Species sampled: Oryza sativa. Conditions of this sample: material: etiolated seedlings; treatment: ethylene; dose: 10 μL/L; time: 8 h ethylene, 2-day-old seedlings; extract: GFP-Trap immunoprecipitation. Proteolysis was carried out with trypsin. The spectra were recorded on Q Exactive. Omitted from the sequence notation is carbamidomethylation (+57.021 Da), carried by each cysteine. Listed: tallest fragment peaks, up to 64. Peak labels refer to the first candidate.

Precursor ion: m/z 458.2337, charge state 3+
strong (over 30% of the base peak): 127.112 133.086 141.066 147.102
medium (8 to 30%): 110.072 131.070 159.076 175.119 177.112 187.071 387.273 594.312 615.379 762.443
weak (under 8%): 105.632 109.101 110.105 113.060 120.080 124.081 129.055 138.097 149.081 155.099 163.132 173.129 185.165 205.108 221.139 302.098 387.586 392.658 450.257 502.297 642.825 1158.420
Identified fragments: y_1 +R (175.12) | y_3 +VI (387.27) | y_4 +D (502.30) | y_5 +L (615.38) | y_6 +F (762.44) | y_7++ +H (450.26) | b_2 +AD (187.07) | b_3 +D (302.10) | a_2 (159.08) | imm(H) (110.07) | imm(F) (120.08)
Peptide call: ADDATHFLDVIR [confident]
Modifications: none | Elemental formula: C60H93N17O20 | Calculated monoisotopic mass: 1371.6783 Da | Error: +0.7 ppm | Share of listed intensity explained: 29% | Bond coverage: 8 of 11 | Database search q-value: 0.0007